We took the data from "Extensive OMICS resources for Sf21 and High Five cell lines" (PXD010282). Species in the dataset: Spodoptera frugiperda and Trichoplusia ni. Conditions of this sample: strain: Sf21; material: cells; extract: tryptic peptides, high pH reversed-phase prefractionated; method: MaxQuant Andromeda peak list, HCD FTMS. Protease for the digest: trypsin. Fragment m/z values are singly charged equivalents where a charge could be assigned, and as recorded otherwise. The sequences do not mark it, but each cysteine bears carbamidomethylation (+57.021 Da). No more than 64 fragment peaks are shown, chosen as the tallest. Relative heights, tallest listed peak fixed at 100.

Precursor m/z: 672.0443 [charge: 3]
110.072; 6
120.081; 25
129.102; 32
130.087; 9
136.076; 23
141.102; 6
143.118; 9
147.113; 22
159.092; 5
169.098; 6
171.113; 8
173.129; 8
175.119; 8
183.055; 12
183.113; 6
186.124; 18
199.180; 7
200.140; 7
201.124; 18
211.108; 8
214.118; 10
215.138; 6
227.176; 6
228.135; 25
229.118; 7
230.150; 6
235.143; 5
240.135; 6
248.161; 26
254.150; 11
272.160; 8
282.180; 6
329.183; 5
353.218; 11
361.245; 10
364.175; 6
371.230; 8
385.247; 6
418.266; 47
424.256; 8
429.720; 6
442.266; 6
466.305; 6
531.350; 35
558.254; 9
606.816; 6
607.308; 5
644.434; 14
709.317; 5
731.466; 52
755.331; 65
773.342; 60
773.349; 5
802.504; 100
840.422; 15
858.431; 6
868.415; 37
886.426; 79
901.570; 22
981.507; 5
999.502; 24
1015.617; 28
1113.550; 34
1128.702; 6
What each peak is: 129.102 -> y1-H2O | 130.087 -> y1-NH3 | 143.118 -> internal VA-CO | 147.113 -> y1 | 171.113 -> internal VA | 186.124 -> internal NV-CO | 199.180 -> internal IL-CO | 200.140 -> internal LN-CO | 201.124 -> y4-NH3 2+ | 214.118 -> internal NV | 215.138 -> internal TI | 227.176 -> internal IL | 228.135 -> internal LN | 230.150 -> y2-H2O | 248.161 -> y2 | 254.150 -> internal GTI-H2O | 272.160 -> internal GTI | 329.183 -> internal GGTI | 361.245 -> y3 | 371.230 -> internal VASI | 385.247 -> internal GTIL | 418.266 -> y4 | 442.266 -> internal TILN | 531.350 -> y5 | 558.254 -> b6 | 606.816 -> b13 2+ | 644.434 -> y6 | 731.466 -> y7 | 755.331 -> b9-H2O | 773.342 -> b9 | 802.504 -> y8 | 858.431 -> a10 | 868.415 -> b10-H2O | 886.426 -> b10 | 901.570 -> y9 | 981.507 -> b11-H2O | 999.502 -> b11 | 1015.617 -> y10 | 1113.550 -> b12 | 1128.702 -> y11
Peptide call: KDEGGAGGTILNVASILGLTK
Conf.: 99%
Elemental formula: C87H152N24O30; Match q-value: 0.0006